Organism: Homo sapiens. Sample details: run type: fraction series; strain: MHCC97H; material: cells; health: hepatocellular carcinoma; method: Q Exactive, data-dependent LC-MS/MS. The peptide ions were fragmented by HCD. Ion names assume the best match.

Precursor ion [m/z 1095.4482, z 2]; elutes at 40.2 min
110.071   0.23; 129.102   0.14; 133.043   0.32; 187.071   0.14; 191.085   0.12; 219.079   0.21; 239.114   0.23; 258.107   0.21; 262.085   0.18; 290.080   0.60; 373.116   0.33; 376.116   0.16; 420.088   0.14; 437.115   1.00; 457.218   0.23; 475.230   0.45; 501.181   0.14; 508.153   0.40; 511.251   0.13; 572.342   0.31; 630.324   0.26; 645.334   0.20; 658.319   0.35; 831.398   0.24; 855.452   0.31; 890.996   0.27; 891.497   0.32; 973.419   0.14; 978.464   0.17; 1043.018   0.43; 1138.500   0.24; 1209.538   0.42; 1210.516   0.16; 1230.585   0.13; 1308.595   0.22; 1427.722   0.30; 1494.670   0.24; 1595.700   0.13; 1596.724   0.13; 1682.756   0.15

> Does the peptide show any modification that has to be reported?
Yes, it bears carbamidomethylation on C1, oxidation on M3 and carbamidomethylation on C11.

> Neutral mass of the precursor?
Mass (neutral) 2188.882 Da, computed as (m/z − 1.00728) × 2.

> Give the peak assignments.
110.071 immonium H, 133.043 a1, 187.071 internal GE, 191.085 internal M[Oxidation]A-CO, 219.079 internal M[Oxidation]A, 239.114 internal HT, 262.085 a2, 290.080 b2, 373.116 b3-CH4SO, 437.115 b3, 457.218 y4-H2O, 475.230 y4, 508.153 b4, 645.334 y6, 831.398 y8, 978.464 y9, 1138.500 y10, 1209.538 y11, 1308.595 y12, 1494.670 y14, 1595.700 y15, 1682.756 y16

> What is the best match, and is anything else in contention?
C[Carbamidomethyl]EM[Oxidation]ASTGEVAC[Carbamidomethyl]FGEGIHTAF (99%)

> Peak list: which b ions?
b2, b3 and b4.

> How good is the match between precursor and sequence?
The calculated m/z comes out at 1095.4505, for an error of -2.1 ppm.

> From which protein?
Carbamoyl-phosphate synthase [ammonia], mitochondrial (CPS1, P31327), residues 1327 to 1346.

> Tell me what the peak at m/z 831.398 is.
The peak at m/z 831.398 belongs to y8, i.e. the last 8 residues (GEGIHTAF), charge 1+.